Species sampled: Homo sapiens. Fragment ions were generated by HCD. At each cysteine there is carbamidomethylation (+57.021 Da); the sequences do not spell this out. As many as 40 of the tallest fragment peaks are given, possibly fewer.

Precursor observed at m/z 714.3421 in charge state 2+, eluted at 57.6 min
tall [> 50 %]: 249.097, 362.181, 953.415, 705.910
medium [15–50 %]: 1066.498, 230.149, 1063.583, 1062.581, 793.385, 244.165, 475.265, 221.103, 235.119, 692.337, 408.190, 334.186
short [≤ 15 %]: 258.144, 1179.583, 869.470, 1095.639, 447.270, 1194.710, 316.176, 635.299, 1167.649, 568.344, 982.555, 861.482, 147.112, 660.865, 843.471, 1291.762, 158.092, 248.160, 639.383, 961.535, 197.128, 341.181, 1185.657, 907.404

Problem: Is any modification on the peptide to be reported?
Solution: Yes, it bears cyclisation to pyroglutamate on the N-terminus.

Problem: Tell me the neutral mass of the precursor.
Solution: The m/z less the proton mass (1.00728), all multiplied by 2, is 1426.670 Da.

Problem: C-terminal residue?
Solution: Lysine [K].

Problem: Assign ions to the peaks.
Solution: 147.112 (y1 +K), 248.160 (y2 +T), 408.190 (y3 +C), 692.337 (y6 +GNL), 793.385 (y7 +T), 953.415 (y8 +C), 1066.498 (y9 +L), 1179.583 (y10 +I), 249.097 (b2 +(pyro)-QH), 362.181 (b3 +I), 475.265 (b4 +L), 635.299 (b5 +C), 907.404 (b8 +TGN), 230.149 (y2-H2O), 221.103 (a2), 334.186 (a3), 447.270 (a4)

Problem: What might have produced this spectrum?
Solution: (pyro)-QHILCTGNLCTK
Estimated confidence: firm, 99%
Close rivals: none

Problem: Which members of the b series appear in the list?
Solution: b2, b3, b4, b5 and b8.

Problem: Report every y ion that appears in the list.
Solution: y1, y2, y3, y6, y7, y8, y9 and y10.